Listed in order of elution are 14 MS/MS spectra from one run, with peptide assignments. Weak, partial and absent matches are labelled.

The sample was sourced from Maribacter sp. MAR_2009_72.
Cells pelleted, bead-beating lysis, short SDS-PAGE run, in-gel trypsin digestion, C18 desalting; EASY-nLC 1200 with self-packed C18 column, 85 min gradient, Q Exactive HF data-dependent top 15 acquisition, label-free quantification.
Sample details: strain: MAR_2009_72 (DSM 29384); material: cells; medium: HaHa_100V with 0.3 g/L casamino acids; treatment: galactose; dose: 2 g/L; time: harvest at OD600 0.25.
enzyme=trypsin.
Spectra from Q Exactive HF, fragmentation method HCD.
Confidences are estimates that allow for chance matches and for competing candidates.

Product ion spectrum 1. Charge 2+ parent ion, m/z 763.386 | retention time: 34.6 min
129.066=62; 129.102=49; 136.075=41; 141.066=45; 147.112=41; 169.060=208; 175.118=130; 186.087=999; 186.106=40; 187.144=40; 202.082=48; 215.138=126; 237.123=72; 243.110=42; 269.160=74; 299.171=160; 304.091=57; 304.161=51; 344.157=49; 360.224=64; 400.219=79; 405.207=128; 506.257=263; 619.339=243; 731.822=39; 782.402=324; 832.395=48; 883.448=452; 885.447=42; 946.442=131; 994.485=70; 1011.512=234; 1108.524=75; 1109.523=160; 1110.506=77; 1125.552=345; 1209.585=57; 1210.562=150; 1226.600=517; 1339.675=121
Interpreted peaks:
y1 +R 175.118
y2 +E 304.161
y3 +T 405.207
y4 +T 506.257
y5 +L 619.339
y6 +Y 782.402
y7 +T 883.448
y8 +Q 1011.512
y9 +N 1125.552
y10 +T 1226.600
y11 +I 1339.675
b2 +GQ 186.087
b3 +I 299.171
b4 +T 400.219
y8-NH3 994.485
y9-NH3 1108.524
y10-NH3 1209.585
b2-NH3 169.060
IT-CO internal 187.144
IT internal 215.138
NQ internal 243.110
TNQ internal 344.157
immonium Y 136.075
y9-NH3 iso1 1109.523
Top candidate: GQITNQTYLTTER with an M+1 precursor
ID confidence: 99%
Elemental formula: C64H105N19O24
Intensity explained: 83%

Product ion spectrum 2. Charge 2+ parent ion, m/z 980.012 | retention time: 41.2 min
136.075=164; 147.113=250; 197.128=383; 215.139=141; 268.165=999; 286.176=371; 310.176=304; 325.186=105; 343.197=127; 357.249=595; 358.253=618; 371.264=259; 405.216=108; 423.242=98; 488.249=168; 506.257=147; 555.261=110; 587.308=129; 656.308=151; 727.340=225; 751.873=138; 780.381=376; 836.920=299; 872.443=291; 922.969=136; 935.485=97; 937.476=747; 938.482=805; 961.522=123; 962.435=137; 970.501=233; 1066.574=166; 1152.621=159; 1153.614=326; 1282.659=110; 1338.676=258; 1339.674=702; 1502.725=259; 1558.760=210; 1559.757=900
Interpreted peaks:
y1 +K 147.113
y2 +Y 310.176
y4 +NM 555.261
y5 +T 656.308
y6 +A 727.340
y8 +PI 937.476
y10 +SK 1152.621
y12 +GE 1338.676
y14 +GY 1558.760
b2 +LT 215.139
b3 +A 286.176
b2-H2O 197.128
b3-H2O 268.165
p-NH3^2+ 970.501
TAIG internal 343.197
AIGY internal 405.216
immonium Y 136.075
y8 iso1 938.482
y10 iso1 1153.614
y12 iso1 1339.674
y14 iso1 1559.757
Top candidate: LTAIGYGESKPIATNMYK with an M+2 precursor
ID confidence: 99%
Elemental formula: C88H141N21O27S
Intensity explained: 64%

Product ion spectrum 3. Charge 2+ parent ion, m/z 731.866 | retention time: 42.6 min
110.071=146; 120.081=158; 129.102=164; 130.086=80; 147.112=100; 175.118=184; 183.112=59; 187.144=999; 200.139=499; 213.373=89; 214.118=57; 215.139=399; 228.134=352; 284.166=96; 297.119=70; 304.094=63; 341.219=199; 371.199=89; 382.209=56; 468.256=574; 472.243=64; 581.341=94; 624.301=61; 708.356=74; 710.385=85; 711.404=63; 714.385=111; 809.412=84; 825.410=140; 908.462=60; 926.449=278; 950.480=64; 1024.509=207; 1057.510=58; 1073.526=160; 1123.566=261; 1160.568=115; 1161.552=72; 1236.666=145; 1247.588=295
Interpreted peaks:
y1 +K 147.112
y2 +H 284.166
y3 +S 371.199
y4 +P 468.256
y5 +L 581.341
y6 +E 710.385
y7 +D 825.410
y8 +T 926.449
y9 +F 1073.526
y10 +S 1160.568
y11 +S 1247.588
y11^2+ 624.301
b2 +TL 215.139
y1-H2O 129.102
y1-NH3 130.086
y8-H2O 908.462
a2 187.144
immonium H 110.071
immonium F 120.081
Top candidate: TLSSFTDELPSHK with an M+1 precursor
ID confidence: 99%
Elemental formula: C64H100N16O23
Intensity explained: 59%

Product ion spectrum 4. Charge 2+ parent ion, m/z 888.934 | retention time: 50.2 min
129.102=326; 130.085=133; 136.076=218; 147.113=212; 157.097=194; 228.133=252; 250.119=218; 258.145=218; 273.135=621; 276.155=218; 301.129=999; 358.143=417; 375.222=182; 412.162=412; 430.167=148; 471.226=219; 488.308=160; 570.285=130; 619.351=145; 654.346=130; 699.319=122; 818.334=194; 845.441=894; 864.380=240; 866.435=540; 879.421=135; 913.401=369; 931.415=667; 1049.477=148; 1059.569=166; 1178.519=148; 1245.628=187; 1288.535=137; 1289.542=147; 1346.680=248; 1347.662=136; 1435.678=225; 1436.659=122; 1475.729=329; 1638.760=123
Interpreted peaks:
y1 +K 147.113
y2 +E 276.155
y3 +V 375.222
y4 +L 488.308
y7 +PME 845.441
y9 +TI 1059.569
y11 +GE 1245.628
y12 +T 1346.680
y13 +E 1475.729
b2 +HY 301.129
b3 +E 430.167
b7 818.334
b8 +I 931.415
b11 +PME 1288.535
y1-H2O 129.102
y1-NH3 130.085
y2-H2O 258.145
b3-H2O 412.162
b8-H2O 913.401
a2 273.135
p-H2O^2+ 879.421
PME internal 358.143
IPME internal 471.226
immonium Y 136.076
b11 iso1 1289.542
Top candidate: HYETGETIPMELVEK with an M+1 precursor
ID confidence: 99%
Elemental formula: C78H122N18O27S
Intensity explained: 73%

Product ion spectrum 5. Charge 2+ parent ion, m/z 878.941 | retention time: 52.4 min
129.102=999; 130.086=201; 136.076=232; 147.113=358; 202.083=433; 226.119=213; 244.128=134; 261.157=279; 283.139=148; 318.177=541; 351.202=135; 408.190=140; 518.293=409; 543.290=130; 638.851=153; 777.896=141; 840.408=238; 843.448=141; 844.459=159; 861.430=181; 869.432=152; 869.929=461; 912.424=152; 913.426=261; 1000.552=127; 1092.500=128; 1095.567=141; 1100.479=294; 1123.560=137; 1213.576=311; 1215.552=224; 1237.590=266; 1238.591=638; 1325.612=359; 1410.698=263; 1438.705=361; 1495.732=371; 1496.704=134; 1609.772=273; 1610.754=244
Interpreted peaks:
y1 +K 147.113
y3 +FG 351.202
y8 840.408
y11 +IME 1213.576
y14^2+ +KNV 777.896
b2 +SN 202.083
b5 +KNV 543.290
y1-H2O 129.102
y1-NH3 130.086
p-H2O^2+ 869.432
p-NH3^2+ 869.929
Top candidate: SNKNVIMESISSDFGK with an M+1 precursor
ID confidence: 80%

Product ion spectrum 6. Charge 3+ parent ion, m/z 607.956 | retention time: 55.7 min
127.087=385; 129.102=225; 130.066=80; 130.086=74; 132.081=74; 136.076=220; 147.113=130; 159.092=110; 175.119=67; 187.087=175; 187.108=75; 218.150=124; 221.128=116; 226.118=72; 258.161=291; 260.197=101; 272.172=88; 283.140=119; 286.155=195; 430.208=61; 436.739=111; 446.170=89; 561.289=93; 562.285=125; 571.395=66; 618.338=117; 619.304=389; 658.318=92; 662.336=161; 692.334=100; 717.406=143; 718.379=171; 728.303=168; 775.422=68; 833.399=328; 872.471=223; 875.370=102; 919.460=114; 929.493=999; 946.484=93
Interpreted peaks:
y1 +K 147.113
y2 +A 218.150
y6 562.285
y7 +G 619.304
y8 +V 718.379
y9 +D 833.399
y10 +L 946.484
b5 446.170
b8 +PAN 728.303
b9 +F 875.370
y1-H2O 129.102
y1-NH3 130.086
PAN internal 283.140
PANF internal 430.208
PANFLD internal 658.318
Top candidate: MAGGEPANFLDVGGTADAK with an M+1 precursor
ID confidence: 99%
Elemental formula: C77H121N21O28S
Intensity explained: 35%

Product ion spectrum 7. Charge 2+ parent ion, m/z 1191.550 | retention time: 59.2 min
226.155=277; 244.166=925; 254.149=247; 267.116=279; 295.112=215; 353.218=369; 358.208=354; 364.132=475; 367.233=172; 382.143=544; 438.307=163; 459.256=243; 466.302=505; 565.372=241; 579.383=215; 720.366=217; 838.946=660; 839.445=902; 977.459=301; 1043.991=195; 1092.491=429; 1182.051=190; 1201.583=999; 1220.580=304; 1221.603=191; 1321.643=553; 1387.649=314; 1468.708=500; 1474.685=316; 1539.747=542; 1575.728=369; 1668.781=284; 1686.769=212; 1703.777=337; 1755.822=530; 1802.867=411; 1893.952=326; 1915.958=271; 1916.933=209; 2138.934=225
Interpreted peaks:
y2 +PK 244.166
y3 +N 358.208
y4 +T 459.256
y6 +NF 720.366
y8 +QE 977.459
y9 +D 1092.491
y10 +K 1220.580
y11 +T 1321.643
y12 +F 1468.708
y13 +A 1539.747
y14 +E 1668.781
y15 +S 1755.822
y18^2+ +SML 1043.991
b2 +MY 295.112
b3 +S 382.143
y2-H2O 226.155
b3-H2O 364.132
a2 267.116
p-H2O^2+ 1182.051
Top candidate: MYSMLSEAFTKDQENFTNPK with an M+1 precursor
ID confidence: 99%
Elemental formula: C104H157N25O35S2
Intensity explained: 49%

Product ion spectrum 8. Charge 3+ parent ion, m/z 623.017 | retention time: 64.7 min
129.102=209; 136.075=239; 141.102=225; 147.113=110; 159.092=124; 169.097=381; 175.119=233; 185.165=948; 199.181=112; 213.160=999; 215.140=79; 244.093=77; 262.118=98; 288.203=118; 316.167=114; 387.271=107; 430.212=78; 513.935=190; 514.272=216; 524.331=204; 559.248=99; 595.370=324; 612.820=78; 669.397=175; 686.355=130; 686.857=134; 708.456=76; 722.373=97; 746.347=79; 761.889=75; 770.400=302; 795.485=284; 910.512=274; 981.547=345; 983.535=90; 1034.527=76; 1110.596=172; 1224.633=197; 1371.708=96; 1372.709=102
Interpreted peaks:
y1 +R 175.119
y2 +I 288.203
y3 +V 387.271
y4 +H 524.331
y5 +A 595.370
y6 +I 708.456
y7 +S 795.485
y8 +D 910.512
y9 +A 981.547
y10 +E 1110.596
y11 +N 1224.633
y11^2+ 612.820
y12 +F 1371.708
y12^2+ 686.355
y14^2+ +PA 770.400
y14^3+ 513.935
b2 +VI 213.160
y14-NH3^2+ 761.889
a2 185.165
PA-CO internal 141.102
PA internal 169.097
NE internal 244.093
FN internal 262.118
PAF internal 316.167
PAFN internal 430.212
PAFNE internal 559.248
y14^3+ iso1 514.272
y12^2+ iso1 686.857
y12 iso1 1372.709
Top candidate: VIIPAFNEADSIAHVIR with an M+2 precursor
ID confidence: 99%
Elemental formula: C85H137N23O24
Intensity explained: 83%

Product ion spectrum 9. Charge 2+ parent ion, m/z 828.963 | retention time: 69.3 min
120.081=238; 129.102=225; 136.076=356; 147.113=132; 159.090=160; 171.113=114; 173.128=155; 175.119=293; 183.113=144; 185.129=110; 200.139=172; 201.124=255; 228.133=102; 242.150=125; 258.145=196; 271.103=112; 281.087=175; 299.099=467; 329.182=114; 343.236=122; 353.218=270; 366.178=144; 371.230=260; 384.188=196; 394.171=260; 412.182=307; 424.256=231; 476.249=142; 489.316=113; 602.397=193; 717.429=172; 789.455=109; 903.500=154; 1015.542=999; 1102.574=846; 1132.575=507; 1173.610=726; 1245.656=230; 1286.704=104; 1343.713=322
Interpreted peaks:
y1 +R 175.119
y4 +AE[Methyl]S 476.249
y7 +SIL 789.455
y9 +PE 1015.542
y10 +S 1102.574
y11 +A 1173.610
y12 +L 1286.704
y13 +G 1343.713
b2 +IS 201.124
b4 +IG 371.230
b2-H2O 183.113
b4-H2O 353.218
a2 173.128
a4 343.236
IG internal 171.113
LA internal 185.129
GLA internal 242.150
SIG internal 258.145
GLAS internal 329.182
Top candidate: ISIGLASPESILAE[Methyl]SR
ID confidence: 85%
Elemental formula: C72H125N19O25
Intensity explained: 54%

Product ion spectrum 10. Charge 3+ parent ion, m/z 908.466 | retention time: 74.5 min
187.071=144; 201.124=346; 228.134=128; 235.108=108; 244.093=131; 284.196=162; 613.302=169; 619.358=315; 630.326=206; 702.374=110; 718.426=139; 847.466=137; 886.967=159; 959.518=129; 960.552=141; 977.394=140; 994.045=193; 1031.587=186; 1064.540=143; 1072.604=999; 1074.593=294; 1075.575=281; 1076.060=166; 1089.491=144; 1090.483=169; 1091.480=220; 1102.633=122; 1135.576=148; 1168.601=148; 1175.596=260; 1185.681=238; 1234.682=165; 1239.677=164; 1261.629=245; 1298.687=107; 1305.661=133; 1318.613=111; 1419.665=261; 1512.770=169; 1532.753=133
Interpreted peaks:
y5 619.358
y6 +V 718.426
y7 +E 847.466
y8 +I 960.552
y9 +A 1031.587
y10 +A 1102.633
y11 +H 1239.677
y14 +SAD 1512.770
y16^2+ +FL 886.967
y18^2+ +TL 994.045
y19^2+ +Y 1075.575
y21^2+ +GE 1168.601
y23^2+ +GE 1261.629
b2 +TV 201.124
GEG internal 244.093
Top candidate: TVGEGEYTLFLSADHAAIEVPAYLR with an M+1 precursor
ID confidence: 99%
Elemental formula: C124H188N30O39
Intensity explained: 37%

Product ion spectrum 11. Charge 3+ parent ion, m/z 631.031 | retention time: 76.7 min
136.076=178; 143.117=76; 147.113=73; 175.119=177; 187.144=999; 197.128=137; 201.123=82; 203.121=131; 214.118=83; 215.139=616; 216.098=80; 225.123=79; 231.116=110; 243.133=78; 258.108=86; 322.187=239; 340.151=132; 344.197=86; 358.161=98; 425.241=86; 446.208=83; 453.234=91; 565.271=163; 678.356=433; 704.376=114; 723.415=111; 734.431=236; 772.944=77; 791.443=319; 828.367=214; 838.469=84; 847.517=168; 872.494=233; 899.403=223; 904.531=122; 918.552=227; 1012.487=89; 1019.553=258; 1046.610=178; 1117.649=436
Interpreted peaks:
y1 +R 175.119
y6 734.431
y7 +L 847.517
y8 +A 918.552
y9 +Q 1046.610
y10 +A 1117.649
y13^2+ +NTI 723.415
y14^2+ +V 772.944
y15^2+ +M 838.469
b2 +TL 215.139
b2-H2O 197.128
a2 187.144
MV-CO internal 203.121
VN internal 214.118
NT internal 216.098
MV internal 231.116
MVNT internal 446.208
Top candidate: TLMVNTIAQALGLNFKR with an M+1 precursor
ID confidence: 99%
Elemental formula: C84H144N24O23S
Intensity explained: 53%

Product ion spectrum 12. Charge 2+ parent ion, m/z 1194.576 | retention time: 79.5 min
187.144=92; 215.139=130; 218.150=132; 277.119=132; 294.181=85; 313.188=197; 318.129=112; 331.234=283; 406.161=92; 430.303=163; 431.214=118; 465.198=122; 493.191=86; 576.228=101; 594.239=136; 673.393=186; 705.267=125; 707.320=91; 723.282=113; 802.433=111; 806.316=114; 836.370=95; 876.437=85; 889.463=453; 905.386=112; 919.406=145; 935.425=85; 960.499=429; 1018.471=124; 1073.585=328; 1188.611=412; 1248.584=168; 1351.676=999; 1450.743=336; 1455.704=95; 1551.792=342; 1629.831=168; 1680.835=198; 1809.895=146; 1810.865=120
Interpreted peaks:
y2 +AK 218.150
y3 +L 331.234
y4 +V 430.303
y6 +NE 673.393
y7 +E 802.433
y8 +S 889.463
y9 +A 960.499
y10 +L 1073.585
y11 +D 1188.611
y12 +Y 1351.676
y13 +V 1450.743
y14 +T 1551.792
y15 +E 1680.835
b2 +IT 215.139
b4 +TD 431.214
b6 +FE 707.320
b7 +E 836.370
b8-H2O 919.406
b9-H2O 1018.471
a2 187.144
FE internal 277.119
TTD internal 318.129
FEE internal 406.161
TTDF internal 465.198
TDFE internal 493.191
Top candidate: ITTDFEETVYDLASENEVLAK with an M+1 precursor
ID confidence: 99%
Elemental formula: C105H163N23O40
Intensity explained: 76%

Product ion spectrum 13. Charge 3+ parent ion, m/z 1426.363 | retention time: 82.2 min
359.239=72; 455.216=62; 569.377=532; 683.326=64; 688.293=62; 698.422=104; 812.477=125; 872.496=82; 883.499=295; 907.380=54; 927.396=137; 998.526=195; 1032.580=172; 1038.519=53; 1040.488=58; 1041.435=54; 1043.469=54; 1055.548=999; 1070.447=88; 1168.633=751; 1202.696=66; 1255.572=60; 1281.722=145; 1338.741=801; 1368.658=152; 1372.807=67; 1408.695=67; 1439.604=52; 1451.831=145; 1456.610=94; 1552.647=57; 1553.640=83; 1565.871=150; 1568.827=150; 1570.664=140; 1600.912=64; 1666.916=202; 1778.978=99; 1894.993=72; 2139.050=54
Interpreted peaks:
y3 +LAR 359.239
y5 +PL 569.377
y6 +E 698.422
y8 +AN 883.499
y9 +D 998.526
y10 +G 1055.548
y11 +L 1168.633
y12 +I 1281.722
y13 +G 1338.741
y14 +L 1451.831
y15 +N 1565.871
y16 +T 1666.916
b9 907.380
b10 +Y 1070.447
b14 1456.610
b15 +N 1570.664
y10-NH3 1038.519
b7-NH3 688.293
b14-NH3 1439.604
b15-H2O 1552.647
b15-NH3 1553.640
PDIE internal 455.216
PDIELD internal 683.326
Top candidate: VENASGFSDYSEGLNPDIELDEDITNLGILGDANEPLLAR with an M+1 precursor
ID confidence: 90%
Elemental formula: C184H287N47O70
Intensity explained: 77%

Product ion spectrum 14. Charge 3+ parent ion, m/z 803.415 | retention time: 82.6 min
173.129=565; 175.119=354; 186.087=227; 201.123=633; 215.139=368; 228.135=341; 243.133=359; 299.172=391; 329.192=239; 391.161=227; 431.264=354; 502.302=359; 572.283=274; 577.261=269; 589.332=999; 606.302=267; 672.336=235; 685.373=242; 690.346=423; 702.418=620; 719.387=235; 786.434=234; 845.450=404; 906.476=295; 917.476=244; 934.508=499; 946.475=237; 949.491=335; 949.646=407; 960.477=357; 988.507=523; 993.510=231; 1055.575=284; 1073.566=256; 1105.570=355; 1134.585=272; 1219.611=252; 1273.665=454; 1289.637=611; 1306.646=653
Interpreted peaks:
y4 431.264
y5 +A 502.302
y6 +S 589.332
y7 +L 702.418
y9 +MT 934.508
y11 +GN 1105.570
y12 +N 1219.611
y13 +S 1306.646
b2 +IS 201.123
b6 690.346
b8 +IN 917.476
b9 +A 988.507
y8-NH3 786.434
b6-H2O 672.336
a2 173.129
NA internal 186.087
TL internal 215.139
IN internal 228.135
INA internal 299.172
FQD internal 391.161
Top candidate: ISFQDVINAISNGNMTLSAGNLK with an M+1 precursor
ID confidence: 99%
Elemental formula: C103H171N29O35S
Intensity explained: 57%